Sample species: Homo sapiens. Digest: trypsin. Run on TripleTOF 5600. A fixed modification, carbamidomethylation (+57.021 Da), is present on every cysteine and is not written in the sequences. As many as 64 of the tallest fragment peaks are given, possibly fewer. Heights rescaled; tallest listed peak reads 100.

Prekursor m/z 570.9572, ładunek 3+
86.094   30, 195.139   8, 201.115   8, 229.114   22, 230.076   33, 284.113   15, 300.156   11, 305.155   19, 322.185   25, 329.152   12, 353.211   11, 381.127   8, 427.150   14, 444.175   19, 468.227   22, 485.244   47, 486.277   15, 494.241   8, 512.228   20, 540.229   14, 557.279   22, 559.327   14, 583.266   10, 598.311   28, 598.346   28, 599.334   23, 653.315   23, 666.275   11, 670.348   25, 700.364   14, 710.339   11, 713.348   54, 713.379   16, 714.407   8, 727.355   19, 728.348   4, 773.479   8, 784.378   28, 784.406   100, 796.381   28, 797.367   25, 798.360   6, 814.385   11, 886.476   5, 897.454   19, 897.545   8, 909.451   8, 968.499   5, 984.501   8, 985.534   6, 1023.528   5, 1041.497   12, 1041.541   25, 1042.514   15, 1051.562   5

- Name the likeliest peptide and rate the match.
  1. DNVDLLGSLADLYFR - high

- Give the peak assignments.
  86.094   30 [L/I immonium], 195.139   8 [?], 201.115   8 [?], 229.114   22 [?], 230.076   33 [b2], 284.113   15 [?], 300.156   11 [int LAD], 305.155   19 [y2-NH3], 322.185   25 [y2], 329.152   12 [?], 353.211   11 [?], 381.127   8 [?], 427.150   14 [b4-NH3], 444.175   19 [b4], 468.227   22 [y3-NH3], 485.244   47 [y3], 486.277   15 [?], 494.241   8 [?], 512.228   20 [?], 540.229   14 [b5-NH3], 557.279   22 [?], 559.327   14 [?], 583.266   10 [?], 598.311   28 [?], 598.346   28 [y4], 599.334   23 [?], 653.315   23 [b6-NH3], 666.275   11 [?], 670.348   25 [b6], 700.364   14 [?], 710.339   11 [b7-NH3], 713.348   54 [y5], 713.379   16 [?], 714.407   8 [?], 727.355   19 [b7], 728.348   4 [?], 773.479   8 [?], 784.378   28 [?], 784.406   100 [y6], 796.381   28 [b8-H2O], 797.367   25 [b8-NH3], 798.360   6 [?], 814.385   11 [b8], 886.476   5 [?], 897.454   19 [?], 897.545   8 [?], 909.451   8 [b9-H2O], 968.499   5 [?], 984.501   8 [y8], 985.534   6 [?], 1023.528   5 [y9-H2O], 1041.497   12 [?], 1041.541   25 [y9], 1042.514   15 [?], 1051.562   5 [?]